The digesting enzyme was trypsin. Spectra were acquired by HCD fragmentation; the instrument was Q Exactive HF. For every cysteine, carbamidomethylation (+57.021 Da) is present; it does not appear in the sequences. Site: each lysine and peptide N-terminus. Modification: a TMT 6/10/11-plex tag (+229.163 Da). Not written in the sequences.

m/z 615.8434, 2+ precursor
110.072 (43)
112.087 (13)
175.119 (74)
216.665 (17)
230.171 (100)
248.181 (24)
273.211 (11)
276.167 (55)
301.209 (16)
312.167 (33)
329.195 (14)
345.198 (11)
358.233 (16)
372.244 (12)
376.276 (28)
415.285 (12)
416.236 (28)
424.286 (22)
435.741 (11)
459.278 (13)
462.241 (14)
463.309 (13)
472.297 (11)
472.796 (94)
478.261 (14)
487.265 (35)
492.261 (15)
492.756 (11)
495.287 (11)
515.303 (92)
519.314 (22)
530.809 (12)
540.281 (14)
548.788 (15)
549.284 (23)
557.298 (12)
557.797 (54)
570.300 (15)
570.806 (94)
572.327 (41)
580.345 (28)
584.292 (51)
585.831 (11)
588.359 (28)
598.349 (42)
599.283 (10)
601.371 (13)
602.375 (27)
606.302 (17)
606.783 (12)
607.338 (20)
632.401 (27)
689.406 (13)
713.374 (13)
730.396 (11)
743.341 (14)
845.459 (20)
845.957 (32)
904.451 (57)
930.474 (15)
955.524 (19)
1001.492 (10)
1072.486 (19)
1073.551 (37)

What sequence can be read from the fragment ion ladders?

For the precursor at m/z 615.8434 in charge state 2+, the neutral mass is 1229.672 Da.

y ladder, read from the C-terminal end, beginning with water plus a proton (19.018):
y1 175.119: +156.101 = R
y2 276.167: +101.048 = T
y? 599.283: +323.116 = residues left unassigned
y? 930.474: +331.191 = residues left unassigned
MH+ exceeds the last y ion by 300.21, corresponding to A with the terminal +229.16

b series, N-terminal end first, starting from the mass of a proton (1.007):
b1 301.209: +300.202 = A with the terminal +229.16
b2 372.244: +71.035 = A
b3 519.314: +147.070 = F
b4 632.401: +113.087 = L/I
b? 955.524: +323.123 = maybe H + W; order not shown
From the last b ion up to MH+ less water: 257.14 = maybe R + T; order not shown

So far the sequence reads AAFL[323.123 Da]TR, with masses in place of the unread parts. Mass does not tell L from I, so L stands for either.

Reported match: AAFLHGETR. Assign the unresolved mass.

Gap 323.123 -> HGE (323.123)
Its calculated mass is 1229.672 Da, and the precursor gives 1229.672.

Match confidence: 99%
Ion assignments:
* 110.072 = immonium H
* 112.087 = immonium R-NH3
* 175.119 = y(1)+
* 230.171 = whole tag
* 273.211 = a(1)+
* 276.167 = y(2)+
* 301.209 = b(1)+
* 372.244 = b(2)+
* 478.261 = b(7)++
* 519.314 = b(3)+
* 599.283 = y(5)+
* 607.338 = parent-NH3++
* 632.401 = b(4)+
* 930.474 = y(8)+
* 955.524 = b(7)+